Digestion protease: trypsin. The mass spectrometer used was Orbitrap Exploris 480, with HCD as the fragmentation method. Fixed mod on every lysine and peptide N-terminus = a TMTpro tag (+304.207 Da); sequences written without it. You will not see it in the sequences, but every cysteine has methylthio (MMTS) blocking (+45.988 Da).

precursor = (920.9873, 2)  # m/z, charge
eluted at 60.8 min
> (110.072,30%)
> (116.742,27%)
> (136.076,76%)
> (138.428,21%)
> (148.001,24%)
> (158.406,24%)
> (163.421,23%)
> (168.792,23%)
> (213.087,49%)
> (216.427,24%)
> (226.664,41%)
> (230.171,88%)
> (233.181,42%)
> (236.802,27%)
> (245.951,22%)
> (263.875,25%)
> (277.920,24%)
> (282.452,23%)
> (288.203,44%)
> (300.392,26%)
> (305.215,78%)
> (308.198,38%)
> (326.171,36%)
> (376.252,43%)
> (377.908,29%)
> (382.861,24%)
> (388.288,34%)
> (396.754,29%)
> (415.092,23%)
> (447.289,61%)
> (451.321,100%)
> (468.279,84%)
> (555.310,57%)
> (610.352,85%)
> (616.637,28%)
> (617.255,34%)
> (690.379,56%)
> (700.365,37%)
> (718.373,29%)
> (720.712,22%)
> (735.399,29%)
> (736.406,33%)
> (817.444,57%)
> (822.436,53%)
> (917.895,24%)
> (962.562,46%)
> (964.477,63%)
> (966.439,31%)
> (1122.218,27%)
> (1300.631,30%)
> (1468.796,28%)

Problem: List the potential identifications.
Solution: YSYVCPDLVK
Chance of being right: 0.99
Next best: -

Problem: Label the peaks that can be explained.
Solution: 136.076 imm Y | 305.215 tag ion | 326.171 int. PDL | 451.321 y1 | 468.279 b1 | 555.310 b2 | 690.379 a3 | 700.365 b3-H2O | 718.373 b3 | 817.444 b4 | 966.439 b5